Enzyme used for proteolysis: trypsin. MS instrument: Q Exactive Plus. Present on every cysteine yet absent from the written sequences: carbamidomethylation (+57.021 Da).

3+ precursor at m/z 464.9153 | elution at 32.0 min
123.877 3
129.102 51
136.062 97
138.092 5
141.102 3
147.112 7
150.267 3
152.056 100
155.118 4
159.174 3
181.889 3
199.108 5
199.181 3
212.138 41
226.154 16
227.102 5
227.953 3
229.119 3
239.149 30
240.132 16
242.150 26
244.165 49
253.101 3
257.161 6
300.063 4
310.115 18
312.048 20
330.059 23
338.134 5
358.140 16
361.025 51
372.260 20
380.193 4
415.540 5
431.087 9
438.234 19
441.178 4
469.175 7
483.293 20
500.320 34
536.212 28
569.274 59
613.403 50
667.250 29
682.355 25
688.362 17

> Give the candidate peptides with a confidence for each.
{"KT[Phospho]PEMIIQKPK": "99%"}

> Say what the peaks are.
129.102 y1-18 | 147.112 y1 | 199.108 int. PE-28 | 212.138 b2-98 | 226.154 y2-18 | 227.102 int. PE | 242.150 y4-17(2+) | 244.165 y2 | 257.161 int. QK | 310.115 b2 | 358.140 int. PEM | 372.260 y3 | 438.234 b4-98 | 483.293 y4-17 | 500.320 y4 | 536.212 b4 | 569.274 b5-98 | 613.403 y5 | 667.250 b5 | 682.355 b6-98

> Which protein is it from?
Neuroblast differentiation-associated protein AHNAK (AHNAK, Q09666), residues 489 to 499.

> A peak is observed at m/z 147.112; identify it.
The signal at m/z 147.112 corresponds to y1, namely the last residue (K), charge 1+.